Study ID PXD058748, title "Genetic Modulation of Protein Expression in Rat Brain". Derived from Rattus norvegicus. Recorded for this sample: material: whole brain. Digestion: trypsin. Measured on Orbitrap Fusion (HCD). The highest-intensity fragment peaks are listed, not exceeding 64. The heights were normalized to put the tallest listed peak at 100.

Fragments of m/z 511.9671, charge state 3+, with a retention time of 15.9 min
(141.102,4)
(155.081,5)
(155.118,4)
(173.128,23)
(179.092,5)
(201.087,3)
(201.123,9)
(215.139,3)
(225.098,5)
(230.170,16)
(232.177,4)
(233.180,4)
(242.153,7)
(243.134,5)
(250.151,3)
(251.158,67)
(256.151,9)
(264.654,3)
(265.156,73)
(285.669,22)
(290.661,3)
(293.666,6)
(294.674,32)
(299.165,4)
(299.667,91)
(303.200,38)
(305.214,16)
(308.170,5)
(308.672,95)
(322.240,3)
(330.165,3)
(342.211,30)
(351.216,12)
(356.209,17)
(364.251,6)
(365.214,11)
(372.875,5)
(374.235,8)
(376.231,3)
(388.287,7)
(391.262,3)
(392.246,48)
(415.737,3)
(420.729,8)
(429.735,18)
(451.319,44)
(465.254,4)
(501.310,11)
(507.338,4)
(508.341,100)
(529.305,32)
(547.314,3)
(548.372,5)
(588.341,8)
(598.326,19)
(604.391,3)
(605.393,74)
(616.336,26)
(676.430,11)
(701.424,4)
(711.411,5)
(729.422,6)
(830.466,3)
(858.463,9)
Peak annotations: 155.081: int PG | 173.128: int SL-CO | 201.087: int EA | 201.123: int SL | 215.139: int LE-CO | 225.098: int HS | 243.134: int LE | 256.151: b2-H2O++ | 265.156: b2++ | 299.667: b3-H2O++ | 303.200: y3++ | 305.214: cleaved tag | 308.672: b3++ | 330.165: int SLE | 356.209: b4-H2O++ | 364.251: a1 | 365.214: b4++ | 392.246: b1 | 420.729: b5-H2O++ | 429.735: b5++ | 451.319: y1 | 465.254: b6++ | 501.310: a2 | 508.341: y2 | 529.305: b2 | 588.341: a3 | 598.326: b3-H2O | 605.393: y3 | 616.336: b3 | 676.430: y4 | 701.424: a4 | 711.411: b4-H2O | 729.422: b4 | 830.466: a5 | 858.463: b5
Match: [TMTpro]-SHSLEAPGK[TMTpro]
Assignment confidence: secure
PTMs: a TMTpro tag on the N-terminus and a TMTpro tag on K9 | Formula: C55[13C]14H114N14[15N]4O20 | Explained intensity: 75% | Source protein: Disks large-associated protein 3 (Dlgap3, P97838) | Protein positions: 183-191 | Protein's organism: Rattus norvegicus | Precursor neutral mass: 1532.879 Da